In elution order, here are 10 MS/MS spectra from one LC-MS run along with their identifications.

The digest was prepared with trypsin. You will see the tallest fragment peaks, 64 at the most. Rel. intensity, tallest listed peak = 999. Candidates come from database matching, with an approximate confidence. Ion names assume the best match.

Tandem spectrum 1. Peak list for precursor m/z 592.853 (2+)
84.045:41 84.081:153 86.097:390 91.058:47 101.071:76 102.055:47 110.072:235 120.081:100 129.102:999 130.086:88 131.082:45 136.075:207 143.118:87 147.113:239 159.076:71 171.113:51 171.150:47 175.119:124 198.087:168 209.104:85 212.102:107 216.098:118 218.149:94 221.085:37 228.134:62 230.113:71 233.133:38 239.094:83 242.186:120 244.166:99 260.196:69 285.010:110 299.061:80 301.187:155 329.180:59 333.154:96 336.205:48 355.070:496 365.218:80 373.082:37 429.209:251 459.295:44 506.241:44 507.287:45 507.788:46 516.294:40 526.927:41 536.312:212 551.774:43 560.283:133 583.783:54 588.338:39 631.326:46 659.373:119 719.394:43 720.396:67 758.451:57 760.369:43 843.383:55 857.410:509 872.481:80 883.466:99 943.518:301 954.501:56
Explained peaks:
  84.05 immonium E-H2O
  84.08 immonium K-NH3
  86.10 immonium L/I
  101.07 immonium Q
  102.06 immonium E
  129.10 y(1)-H2O
  130.09 y(1)-NH3
  147.11 y(1)
  218.15 y(2)
  242.19 b(2)
  329.18 y(3)-NH3
  459.30 y(4)
  536.31 y(10)++
  588.34 y(5)
  659.37 y(6)
  758.45 y(7)
  872.48 y(8)
  943.52 y(9)
Assignment: IKANVAELQAK
Confidence in the match: very high

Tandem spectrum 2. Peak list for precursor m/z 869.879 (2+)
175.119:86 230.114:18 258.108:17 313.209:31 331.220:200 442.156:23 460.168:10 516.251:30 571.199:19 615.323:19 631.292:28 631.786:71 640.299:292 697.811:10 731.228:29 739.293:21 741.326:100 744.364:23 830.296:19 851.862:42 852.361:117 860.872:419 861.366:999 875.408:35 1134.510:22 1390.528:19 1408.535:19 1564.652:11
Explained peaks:
  175.12 y(1)
  230.11 a(2)
  258.11 b(2)
  313.21 y(2)-H2O
  331.22 y(2)
  442.16 b(4)-H2O
  460.17 b(4)
  516.25 y(4)-NH3
  571.20 b(5)-NH3
  615.32 y(5)-NH3
  631.29 y(10)-H2O++
  631.79 y(10)-NH3++
  640.30 y(10)++
  697.81 y(11)++
  731.23 b(6)-NH3
  741.33 y(12)++
  744.36 y(6)-NH3
  830.30 b(7)-NH3
  860.87 precursor-H2O++
  861.37 precursor-NH3++
  875.41 y(7)-NH3
  1134.51 y(9)-NH3
  1390.53 b(12)-H2O
  1408.54 b(12)
Assignment: QESDQC[+57.0215]VMEVSDRR
Confidence in the match: high

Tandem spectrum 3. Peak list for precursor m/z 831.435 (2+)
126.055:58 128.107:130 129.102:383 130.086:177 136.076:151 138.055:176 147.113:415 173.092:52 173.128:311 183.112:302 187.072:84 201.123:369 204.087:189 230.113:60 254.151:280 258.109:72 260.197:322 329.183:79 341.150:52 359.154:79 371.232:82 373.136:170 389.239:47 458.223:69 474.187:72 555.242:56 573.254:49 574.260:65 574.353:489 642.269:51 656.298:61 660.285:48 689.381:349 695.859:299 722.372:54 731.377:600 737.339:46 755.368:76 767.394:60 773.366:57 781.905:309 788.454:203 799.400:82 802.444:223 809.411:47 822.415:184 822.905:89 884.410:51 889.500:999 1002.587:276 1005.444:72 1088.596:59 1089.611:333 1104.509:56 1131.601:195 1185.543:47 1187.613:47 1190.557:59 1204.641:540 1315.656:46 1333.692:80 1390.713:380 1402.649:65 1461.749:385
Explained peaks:
  129.10 y(1)-H2O
  130.09 y(1)-NH3
  147.11 y(1)
  173.09 TA internal
  173.13 a(2)
  183.11 b(2)-H2O
  187.07 GE internal
  201.12 b(2)
  230.11 TAG internal
  254.15 b(3)-H2O
  258.11 AGE internal
  260.20 y(2)
  329.18 b(4)
  359.15 TAGE internal
  371.23 y(3)-H2O
  373.14 AGED internal
  389.24 y(3)
  458.22 b(5)
  555.24 b(6)-H2O
  573.25 b(6)
  574.35 y(5)
  642.27 b(7)-H2O
  660.29 b(7)
  689.38 y(6)
  695.86 y(13)++
  722.37 y(14)-H2O++
  731.38 y(14)++
  755.37 b(8)-H2O
  773.37 b(8)
  781.91 y(15)++
  788.45 y(7)
  822.42 precursor-H2O++
  889.50 y(8)
  1002.59 y(9)
  1089.61 y(10)
  1187.61 y(11)-NH3
  1204.64 y(11)
  1315.66 y(12)-H2O
  1333.69 y(12)
  1390.71 y(13)
  1402.65 b(14)
  1461.75 y(14)
Assignment: VTAGEDSITVDGKEIK
Confidence in the match: very high

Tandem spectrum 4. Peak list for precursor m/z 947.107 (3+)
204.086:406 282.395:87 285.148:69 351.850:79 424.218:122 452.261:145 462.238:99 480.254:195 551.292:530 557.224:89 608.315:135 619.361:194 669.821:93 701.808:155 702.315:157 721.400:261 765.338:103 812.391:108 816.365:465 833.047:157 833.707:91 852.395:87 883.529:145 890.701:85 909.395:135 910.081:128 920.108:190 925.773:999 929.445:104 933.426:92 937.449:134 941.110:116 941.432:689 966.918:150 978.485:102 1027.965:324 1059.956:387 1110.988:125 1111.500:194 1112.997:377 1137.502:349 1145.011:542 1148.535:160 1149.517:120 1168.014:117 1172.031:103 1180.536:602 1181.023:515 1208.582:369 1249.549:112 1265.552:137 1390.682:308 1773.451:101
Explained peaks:
  452.26 a(5)
  462.24 b(5)-H2O
  480.25 b(5)
  551.29 b(6)
  608.32 b(7)
  619.36 y(5)
  701.81 y(11)++
  702.32 y(11)++ isotope
  721.40 b(8)
  816.37 y(14)++
  925.77 precursor-CH4SO+++
  941.11 precursor-H2O+++
  941.43 precursor-NH3+++
  966.92 y(17)++
  1027.97 y(19)-CH4SO++
  1059.96 y(19)++
  1110.99 b(22)++
  1137.50 y(9)
  1145.01 y(21)++
  1148.54 y(22)-CH4SO++
  1172.03 y(22)-NH3++
  1180.54 y(22)++
  1208.58 b(13)
  1265.55 y(10)
Assignment: IGATHAGISVGEDGATHQC[+57.0215]NEDIALM[+15.9949]R
Confidence in the match: high

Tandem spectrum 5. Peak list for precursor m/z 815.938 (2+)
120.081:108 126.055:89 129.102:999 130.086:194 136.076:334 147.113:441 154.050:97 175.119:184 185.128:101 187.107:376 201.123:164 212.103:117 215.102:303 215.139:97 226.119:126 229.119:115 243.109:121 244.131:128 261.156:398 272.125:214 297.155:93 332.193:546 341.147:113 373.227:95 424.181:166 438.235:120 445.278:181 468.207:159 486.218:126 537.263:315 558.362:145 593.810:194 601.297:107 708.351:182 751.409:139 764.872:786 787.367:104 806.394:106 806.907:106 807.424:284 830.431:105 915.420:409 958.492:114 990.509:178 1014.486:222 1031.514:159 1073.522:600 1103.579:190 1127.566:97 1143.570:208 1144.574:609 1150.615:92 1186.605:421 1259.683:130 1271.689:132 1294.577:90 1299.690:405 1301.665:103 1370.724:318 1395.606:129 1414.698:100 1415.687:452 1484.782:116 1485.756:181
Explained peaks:
  129.10 y(1)-H2O
  130.09 y(1)-NH3
  147.11 y(1)
  244.13 y(2)-NH3
  261.16 y(2)
  332.19 y(3)
  445.28 y(4)
  537.26 b(10)++
  558.36 y(5)
  593.81 b(11)++
  807.42 precursor-NH3++
  830.43 b(8)
  958.49 b(9)
  1073.52 b(10)
  1186.61 b(11)
  1271.69 a(12)
  1299.69 b(12)
  1370.72 b(13)
  1484.78 b(14)
Assignment: SRIESGSLQDLIANK
Confidence in the match: very high

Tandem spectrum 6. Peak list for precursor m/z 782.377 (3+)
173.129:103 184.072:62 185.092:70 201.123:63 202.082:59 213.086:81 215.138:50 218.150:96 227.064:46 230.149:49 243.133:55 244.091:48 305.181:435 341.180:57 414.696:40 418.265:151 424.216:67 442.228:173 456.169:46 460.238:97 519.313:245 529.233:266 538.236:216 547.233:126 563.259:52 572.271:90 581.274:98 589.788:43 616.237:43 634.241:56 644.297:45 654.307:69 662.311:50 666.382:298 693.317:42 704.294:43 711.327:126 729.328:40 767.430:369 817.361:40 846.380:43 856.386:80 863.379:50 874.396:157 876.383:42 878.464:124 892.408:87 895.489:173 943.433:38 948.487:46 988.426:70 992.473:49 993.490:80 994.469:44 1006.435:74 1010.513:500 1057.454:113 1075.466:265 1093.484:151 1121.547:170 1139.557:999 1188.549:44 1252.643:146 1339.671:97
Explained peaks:
  184.07 NS-H2O internal
  201.12 y(2)-NH3
  202.08 NS internal
  213.09 b(2)-H2O
  215.14 TI internal
  218.15 y(2)
  230.15 TK internal
  243.13 IE internal
  244.09 DQ internal
  305.18 y(3)
  341.18 b(3)-H2O
  418.27 y(4)
  442.23 b(4)-H2O
  460.24 b(4)
  519.31 y(5)
  538.24 b(10)-H2O++
  634.24 PDGYNS internal
  654.31 b(6)-H2O
  666.38 y(6)
  711.33 b(7)-H2O
  767.43 y(7)
  874.40 b(8)-H2O
  878.46 y(8)-NH3
  892.41 b(8)
  895.49 y(8)
  943.43 y(17)++
  988.43 b(9)-H2O
  993.49 y(9)-NH3
  1006.44 b(9)
  1010.51 y(9)
  1075.47 b(10)-H2O
  1093.48 b(10)
  1121.55 y(10)-H2O
  1139.56 y(10)
  1188.55 b(11)-H2O
  1252.64 y(11)
  1339.67 y(12)
Assignment: ETKTPDGYNSIEDQTFTISAK
Confidence in the match: very high

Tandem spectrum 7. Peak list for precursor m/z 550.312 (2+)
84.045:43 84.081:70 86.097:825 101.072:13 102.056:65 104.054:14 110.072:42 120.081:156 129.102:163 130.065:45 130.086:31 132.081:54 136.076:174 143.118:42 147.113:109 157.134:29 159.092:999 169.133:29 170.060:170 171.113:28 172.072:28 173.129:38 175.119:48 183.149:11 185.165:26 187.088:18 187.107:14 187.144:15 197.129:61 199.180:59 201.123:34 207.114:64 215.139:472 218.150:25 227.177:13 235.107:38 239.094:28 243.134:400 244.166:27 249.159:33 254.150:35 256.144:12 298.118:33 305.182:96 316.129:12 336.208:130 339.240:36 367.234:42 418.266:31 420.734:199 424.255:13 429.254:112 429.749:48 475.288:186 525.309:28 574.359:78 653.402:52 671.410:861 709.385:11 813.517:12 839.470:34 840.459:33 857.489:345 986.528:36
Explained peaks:
  84.05 immonium E-H2O
  84.08 immonium K-NH3
  86.10 immonium L/I
  102.06 immonium E
  129.10 y(1)-H2O
  130.09 y(1)-NH3
  143.12 GI-CO internal
  147.11 y(1)
  159.09 immonium W
  169.13 PV-CO internal
  171.11 GI internal
  197.13 PV internal
  215.14 a(2)
  243.13 b(2)
  254.15 PVG internal
  298.12 EW-H2O internal
  305.18 y(3)
  316.13 EW internal
  336.21 y(7)++
  367.23 PVGI internal
  418.27 y(4)
  420.73 y(8)-NH3++
  424.26 PVGIG internal
  475.29 y(5)
  574.36 y(6)
  653.40 y(7)-H2O
  671.41 y(7)
  840.46 y(8)-NH3
  857.49 y(8)
  986.53 y(9)
Assignment: LEWPVGIGTK
Confidence in the match: very high

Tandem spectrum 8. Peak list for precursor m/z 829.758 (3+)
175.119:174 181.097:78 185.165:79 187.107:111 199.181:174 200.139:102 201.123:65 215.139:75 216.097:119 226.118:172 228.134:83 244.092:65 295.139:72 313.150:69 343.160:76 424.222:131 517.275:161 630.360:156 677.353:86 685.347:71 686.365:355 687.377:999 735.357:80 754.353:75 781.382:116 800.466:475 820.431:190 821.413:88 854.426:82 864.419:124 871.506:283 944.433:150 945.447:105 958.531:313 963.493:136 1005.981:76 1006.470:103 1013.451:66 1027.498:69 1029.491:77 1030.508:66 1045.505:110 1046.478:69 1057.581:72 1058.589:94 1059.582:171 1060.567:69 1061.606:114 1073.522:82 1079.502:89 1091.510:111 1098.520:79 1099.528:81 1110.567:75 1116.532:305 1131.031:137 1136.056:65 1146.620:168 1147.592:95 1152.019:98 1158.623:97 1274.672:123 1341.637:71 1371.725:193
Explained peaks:
  175.12 y(1)
  200.14 NI-CO internal
  216.10 GAS internal
  226.12 APG internal
  228.13 NI internal
  313.15 PGAS internal
  343.16 DNI internal
  424.22 IFY internal
  517.28 y(4)
  630.36 y(5)
  677.35 y(14)-H2O++
  686.37 y(14)++
  687.38 y(6)
  781.38 b(6)
  800.47 y(7)
  871.51 y(8)
  944.43 b(7)
  958.53 y(9)
  1027.50 b(8)-H2O
  1045.51 b(8)
  1059.58 y(10)
  1098.52 b(9)-H2O
  1099.53 b(9)-NH3
  1116.53 b(9)
  1146.62 y(11)
  1274.67 y(13)
  1341.64 b(12)
  1371.73 y(14)
Assignment: YKDNIFYTAPGASTSAIGINIDR
Confidence in the match: very high

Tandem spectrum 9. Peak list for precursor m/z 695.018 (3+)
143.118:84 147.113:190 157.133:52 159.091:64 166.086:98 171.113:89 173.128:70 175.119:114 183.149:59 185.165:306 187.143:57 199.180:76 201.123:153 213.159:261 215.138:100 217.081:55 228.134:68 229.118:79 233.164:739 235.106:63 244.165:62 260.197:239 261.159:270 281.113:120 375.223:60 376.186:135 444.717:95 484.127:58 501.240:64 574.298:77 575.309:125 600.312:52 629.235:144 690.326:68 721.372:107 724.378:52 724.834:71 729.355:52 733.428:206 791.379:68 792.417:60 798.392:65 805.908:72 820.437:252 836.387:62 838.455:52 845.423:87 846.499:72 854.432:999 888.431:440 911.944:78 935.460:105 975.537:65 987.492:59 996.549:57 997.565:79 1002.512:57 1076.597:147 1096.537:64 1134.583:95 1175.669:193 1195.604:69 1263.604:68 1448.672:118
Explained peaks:
  147.11 y(1)
  201.12 LD-CO internal
  217.08 TD internal
  229.12 LD internal
  233.16 a(2)
  260.20 y(2)
  261.16 b(2)
  375.22 y(3)
  376.19 b(3)
  444.72 y(8)++
  574.30 PPLHE internal
  575.31 y(5)
  629.24 PTDEAD internal
  690.33 y(6)
  791.38 y(7)
  805.91 y(14)++
  820.44 b(7)
  845.42 y(15)-H2O++
  854.43 y(15)++
  888.43 y(8)
  911.94 y(16)++
  987.49 y(9)
  1096.54 b(9)
  1134.58 y(10)
  1195.60 b(10)
  1263.60 y(11)
Assignment: FLDPPLHEFVPTDEADIK
Confidence in the match: very high

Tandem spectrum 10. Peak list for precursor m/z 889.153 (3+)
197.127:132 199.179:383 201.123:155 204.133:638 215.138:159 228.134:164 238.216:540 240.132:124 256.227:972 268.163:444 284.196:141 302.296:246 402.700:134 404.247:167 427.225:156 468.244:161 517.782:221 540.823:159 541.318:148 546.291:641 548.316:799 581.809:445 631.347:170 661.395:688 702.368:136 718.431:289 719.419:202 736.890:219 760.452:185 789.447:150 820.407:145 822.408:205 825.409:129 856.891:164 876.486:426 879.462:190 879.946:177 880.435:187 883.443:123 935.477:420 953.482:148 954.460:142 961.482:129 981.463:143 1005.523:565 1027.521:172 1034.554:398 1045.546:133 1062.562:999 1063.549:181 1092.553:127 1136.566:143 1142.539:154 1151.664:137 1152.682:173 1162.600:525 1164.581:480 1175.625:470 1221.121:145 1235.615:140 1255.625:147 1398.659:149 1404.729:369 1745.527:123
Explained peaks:
  204.13 y(2)
  228.13 VGA internal
  268.16 b(3)
  284.20 ALV internal
  404.25 y(4)
  661.40 y(7)
  760.45 y(8)
  822.41 b(11)
  935.48 b(12)
  1005.52 y(10)
  1034.55 b(13)
  1045.55 y(11)-NH3
  1062.56 y(11)
  1162.60 b(15)
  1175.63 y(12)
  1404.73 y(15)
Assignment: APVPGGGGASALVGAVGTALGNMVGSLTVGK
Confidence in the match: high